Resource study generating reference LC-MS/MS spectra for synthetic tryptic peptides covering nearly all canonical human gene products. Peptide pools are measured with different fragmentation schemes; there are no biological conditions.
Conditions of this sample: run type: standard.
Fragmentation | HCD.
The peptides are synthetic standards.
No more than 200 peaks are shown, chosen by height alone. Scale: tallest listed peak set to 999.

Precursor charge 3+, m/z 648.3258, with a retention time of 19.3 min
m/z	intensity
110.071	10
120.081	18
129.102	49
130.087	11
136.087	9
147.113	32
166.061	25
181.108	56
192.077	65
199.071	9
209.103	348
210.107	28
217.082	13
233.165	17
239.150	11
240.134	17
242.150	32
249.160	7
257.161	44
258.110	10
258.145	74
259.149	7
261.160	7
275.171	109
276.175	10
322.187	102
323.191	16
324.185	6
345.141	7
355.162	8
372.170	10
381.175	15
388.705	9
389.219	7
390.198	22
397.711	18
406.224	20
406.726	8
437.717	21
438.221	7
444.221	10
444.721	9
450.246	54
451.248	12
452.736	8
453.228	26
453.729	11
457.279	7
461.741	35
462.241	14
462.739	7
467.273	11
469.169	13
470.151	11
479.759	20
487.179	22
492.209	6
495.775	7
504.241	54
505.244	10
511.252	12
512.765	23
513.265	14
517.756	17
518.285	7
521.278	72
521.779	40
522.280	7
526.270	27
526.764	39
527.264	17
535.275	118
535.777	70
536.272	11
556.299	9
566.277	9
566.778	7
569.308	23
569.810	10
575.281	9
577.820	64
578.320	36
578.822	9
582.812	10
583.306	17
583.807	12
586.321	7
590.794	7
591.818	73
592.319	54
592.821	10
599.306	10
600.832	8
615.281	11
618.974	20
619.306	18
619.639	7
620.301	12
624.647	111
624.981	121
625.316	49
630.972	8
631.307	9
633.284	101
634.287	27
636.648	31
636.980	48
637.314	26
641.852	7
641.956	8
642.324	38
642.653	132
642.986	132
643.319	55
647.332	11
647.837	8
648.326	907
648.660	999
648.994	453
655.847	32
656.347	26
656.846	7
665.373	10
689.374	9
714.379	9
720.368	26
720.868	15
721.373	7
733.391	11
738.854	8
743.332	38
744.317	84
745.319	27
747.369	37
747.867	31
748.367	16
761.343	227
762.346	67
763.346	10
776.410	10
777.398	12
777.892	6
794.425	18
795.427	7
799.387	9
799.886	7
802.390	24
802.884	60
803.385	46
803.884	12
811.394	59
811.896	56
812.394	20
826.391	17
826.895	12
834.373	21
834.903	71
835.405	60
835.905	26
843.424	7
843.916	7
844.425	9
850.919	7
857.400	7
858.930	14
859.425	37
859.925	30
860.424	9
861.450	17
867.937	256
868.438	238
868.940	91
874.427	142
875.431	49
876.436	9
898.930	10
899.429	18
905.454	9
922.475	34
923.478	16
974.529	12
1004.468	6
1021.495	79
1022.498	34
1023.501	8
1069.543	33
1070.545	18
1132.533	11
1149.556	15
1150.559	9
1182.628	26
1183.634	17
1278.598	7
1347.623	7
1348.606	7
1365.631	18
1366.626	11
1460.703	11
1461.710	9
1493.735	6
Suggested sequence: AHIQKSEQFIQENDQK, 0.99
Modifications: none
Elemental formula: C83H131N25O29
Precursor error: +0.6 ppm
Matched intensity: 88%
Observed mass: 1941.956 Da
Marked peaks: 110.071 -> imm(H); 120.081 -> imm(F); 129.102 -> y1-H2O; 130.087 -> y1-NH3; 147.113 -> y1; 181.108 -> a2; 199.071 -> int. SE-H2O; 209.103 -> b2; 210.107 -> b2 isotope; 217.082 -> int. SE; 233.165 -> int. FI-CO; 242.150 -> int. IQ; 257.161 -> y2-H2O; 258.110 -> int. EQ; 258.145 -> y2-NH3; 259.149 -> y2-NH3 isotope; 261.160 -> int. FI; 275.171 -> y2; 276.175 -> y2 isotope; 322.187 -> b3; 323.191 -> b3 isotope; 324.185 -> b6-H2O^2+; 345.141 -> int. SEQ; 372.170 -> y6-H2O^2+; 381.175 -> y6^2+; 388.705 -> b7-H2O^2+; 389.219 -> int. QFI; 390.198 -> y3; 397.711 -> b7^2+; 437.717 -> y7^2+; 438.221 -> y7^2+ isotope; 450.246 -> b4; 451.248 -> b4 isotope; 452.736 -> b8-H2O^2+; 453.228 -> b8-NH3^2+; 453.729 -> b8-NH3^2+ isotope; 457.279 -> int. IQKS; 461.741 -> b8^2+; 462.241 -> b8^2+ isotope; 462.739 -> b8^2+ 2nd isotope; 487.179 -> int. QEND; 492.209 -> int. SEQF; 504.241 -> y4; 505.244 -> y4 isotope; 511.252 -> y8^2+; 526.270 -> b9-H2O^2+; 526.764 -> b9-NH3^2+; 527.264 -> b9-NH3^2+ isotope; 535.275 -> b9^2+; 535.777 -> b9^2+ isotope; 566.277 -> y9-H2O^2+; 566.778 -> y9-H2O^2+ isotope; 575.281 -> y9^2+; 582.812 -> b10-H2O^2+; 583.306 -> b10-NH3^2+; 583.807 -> b10-NH3^2+ isotope; 591.818 -> b10^2+; 592.319 -> b10^2+ isotope; 592.821 -> b10^2+ 2nd isotope; 624.647 -> y15^3+; 624.981 -> y15^3+ isotope; 625.316 -> y15^3+ 2nd isotope; 633.284 -> y5; 634.287 -> y5 isotope; 642.324 -> p-H2O^3+; 642.653 -> p-NH3^3+; 642.986 -> p-NH3^3+ isotope; 643.319 -> p-NH3^3+ 2nd isotope; 648.326 -> p^3+; 648.660 -> p^3+ isotope; 648.994 -> p^3+ 2nd isotope; 655.847 -> b11^2+; 656.347 -> b11^2+ isotope; 656.846 -> b11^2+ 2nd isotope; 665.373 -> b6; 720.368 -> b12^2+; 720.868 -> b12^2+ isotope; 721.373 -> b12^2+ 2nd isotope; 738.854 -> y12-NH3^2+; 743.332 -> y6-H2O; 744.317 -> y6-NH3; 745.319 -> y6-NH3 isotope; 747.369 -> y12^2+; 747.867 -> y12^2+ isotope; 748.367 -> y12^2+ 2nd isotope; 761.343 -> y6; 762.346 -> y6 isotope; 763.346 -> y6 2nd isotope; 776.410 -> b7-H2O; 802.390 -> y13-H2O^2+; 802.884 -> y13-NH3^2+; 803.385 -> y13-NH3^2+ isotope; 803.884 -> y13-NH3^2+ 2nd isotope; 811.394 -> y13^2+; 811.896 -> y13^2+ isotope; 812.394 -> y13^2+ 2nd isotope; 826.391 -> b14-NH3^2+; 826.895 -> b14-NH3^2+ isotope; 834.903 -> b14^2+; 835.405 -> b14^2+ isotope; 835.905 -> b14^2+ 2nd isotope; 857.400 -> y7-NH3; 858.930 -> y14-H2O^2+; 859.425 -> y14-NH3^2+; 859.925 -> y14-NH3^2+ isotope; 860.424 -> y14-NH3^2+ 2nd isotope; 867.937 -> y14^2+; 868.438 -> y14^2+ isotope; 868.940 -> y14^2+ 2nd isotope; 874.427 -> y7; 875.431 -> y7 isotope; 876.436 -> y7 2nd isotope; 898.930 -> b15^2+; 899.429 -> b15^2+ isotope; 905.454 -> b8-NH3; 922.475 -> b8; 923.478 -> b8 isotope; 1004.468 -> y8-NH3; 1021.495 -> y8; 1022.498 -> y8 isotope; 1023.501 -> y8 2nd isotope; 1069.543 -> b9; 1070.545 -> b9 isotope; 1132.533 -> y9-NH3; 1149.556 -> y9; 1150.559 -> y9 isotope; 1182.628 -> b10; 1183.634 -> b10 isotope; 1278.598 -> y10; 1347.623 -> y11-H2O; 1348.606 -> y11-NH3; 1365.631 -> y11; 1366.626 -> y11 isotope; 1493.735 -> y12